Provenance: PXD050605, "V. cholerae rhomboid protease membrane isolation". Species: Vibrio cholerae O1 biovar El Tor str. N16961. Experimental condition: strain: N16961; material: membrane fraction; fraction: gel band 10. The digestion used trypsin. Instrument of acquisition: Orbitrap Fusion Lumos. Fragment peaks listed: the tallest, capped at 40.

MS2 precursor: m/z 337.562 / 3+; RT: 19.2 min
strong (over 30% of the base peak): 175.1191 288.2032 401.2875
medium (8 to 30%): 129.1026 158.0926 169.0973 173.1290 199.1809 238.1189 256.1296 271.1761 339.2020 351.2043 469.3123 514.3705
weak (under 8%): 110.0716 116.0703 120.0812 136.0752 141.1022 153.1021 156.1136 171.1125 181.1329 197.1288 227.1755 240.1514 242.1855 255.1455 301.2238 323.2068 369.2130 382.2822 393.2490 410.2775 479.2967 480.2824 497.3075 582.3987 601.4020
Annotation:
401.2875  y3
175.1191  y1
288.2032  y2
256.1296  internal PAS
238.1189  internal PAS-H2O
271.1761  y2-NH3
514.3705  y4
169.0973  internal PA
199.1809  internal II-CO
469.3123  a5
158.0926  y1-NH3
227.1755  internal II
497.3075  b5
369.2130  internal LPAS
480.2824  b5-NH3
141.1022  internal PA-CO
410.2775  b4
197.1288  b4-NH3²⁺
479.2967  b5-H2O
601.4020  y5
240.1514  b5-H2O²⁺
242.1855  b2
382.2822  a4
393.2490  b4-NH3
Likeliest peptide: KLPASIILR [firm, 99%]
Matched intensity: 80%
Protein match: DNA-directed RNA polymerase subunit beta (rpoB, Q9KV30)
Location: 203-211
Organism: Vibrio cholerae
Measured neutral mass: 1009.664 Da
Residues whose order the peaks leave open: K1-L2, P3-A4